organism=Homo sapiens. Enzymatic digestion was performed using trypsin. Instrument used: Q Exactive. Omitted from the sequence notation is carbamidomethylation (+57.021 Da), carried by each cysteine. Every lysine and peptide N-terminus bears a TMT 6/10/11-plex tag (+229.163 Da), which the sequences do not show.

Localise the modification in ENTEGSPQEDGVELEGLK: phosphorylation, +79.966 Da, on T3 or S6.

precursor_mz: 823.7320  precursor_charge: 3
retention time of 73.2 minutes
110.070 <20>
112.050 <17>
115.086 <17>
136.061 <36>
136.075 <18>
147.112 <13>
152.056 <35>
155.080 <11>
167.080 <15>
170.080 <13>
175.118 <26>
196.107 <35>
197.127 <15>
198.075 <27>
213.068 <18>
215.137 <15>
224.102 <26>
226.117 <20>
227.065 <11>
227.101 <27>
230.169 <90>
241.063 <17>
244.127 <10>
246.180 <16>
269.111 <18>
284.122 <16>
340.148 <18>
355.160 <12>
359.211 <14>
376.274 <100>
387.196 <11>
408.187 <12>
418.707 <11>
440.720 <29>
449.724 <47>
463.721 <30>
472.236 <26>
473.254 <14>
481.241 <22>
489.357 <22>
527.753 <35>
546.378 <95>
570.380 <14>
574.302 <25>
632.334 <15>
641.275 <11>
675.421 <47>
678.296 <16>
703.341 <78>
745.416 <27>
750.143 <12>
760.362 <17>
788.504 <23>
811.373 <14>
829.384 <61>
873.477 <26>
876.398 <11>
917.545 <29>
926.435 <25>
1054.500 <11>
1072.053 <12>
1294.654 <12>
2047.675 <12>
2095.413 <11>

The evidence from b3 at 574.302, b4 at 703.341 and b5 at 760.362 fits S6 and not T3. The peptide is ENTEGS(ph)PQEDGVELEGLK, with the modification on S6.

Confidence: 0.99
What each peak is:
- 230.169: intact tag
- 355.160: int. PQE
- 359.211: b1
- 376.274: y1
- 473.254: b2
- 489.357: y2
- 546.378: y3
- 574.302: b3
- 675.421: y4
- 703.341: b4
- 760.362: b5
- 788.504: y5
- 829.384: b6-H3PO4
- 917.545: y6
- 926.435: b7-H3PO4
- 1054.500: b8-H3PO4